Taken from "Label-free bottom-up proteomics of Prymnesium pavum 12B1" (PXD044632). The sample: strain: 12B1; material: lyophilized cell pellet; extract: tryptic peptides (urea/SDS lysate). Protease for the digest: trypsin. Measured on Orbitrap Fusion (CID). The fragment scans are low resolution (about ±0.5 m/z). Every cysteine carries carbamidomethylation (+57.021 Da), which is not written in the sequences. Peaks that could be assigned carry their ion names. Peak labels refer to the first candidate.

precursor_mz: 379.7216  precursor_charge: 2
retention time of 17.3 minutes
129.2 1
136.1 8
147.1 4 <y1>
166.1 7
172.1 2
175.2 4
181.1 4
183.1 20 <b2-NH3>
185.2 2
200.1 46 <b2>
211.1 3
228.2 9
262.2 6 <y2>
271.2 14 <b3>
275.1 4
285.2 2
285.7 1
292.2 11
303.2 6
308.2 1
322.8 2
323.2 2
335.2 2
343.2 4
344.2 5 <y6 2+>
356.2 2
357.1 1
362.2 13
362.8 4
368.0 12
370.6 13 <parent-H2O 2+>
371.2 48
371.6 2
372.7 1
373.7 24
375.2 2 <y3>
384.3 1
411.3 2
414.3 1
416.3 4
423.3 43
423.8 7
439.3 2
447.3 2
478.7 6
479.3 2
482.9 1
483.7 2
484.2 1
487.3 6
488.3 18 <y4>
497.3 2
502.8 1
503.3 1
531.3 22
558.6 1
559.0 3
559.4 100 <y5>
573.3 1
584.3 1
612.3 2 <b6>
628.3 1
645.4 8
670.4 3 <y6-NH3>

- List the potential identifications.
  AQAIIDK (very likely, 85%); or AQALIDK (long shot, 15%)
The I/L forms fit the peaks equally well.

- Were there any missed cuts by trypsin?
  No site was missed.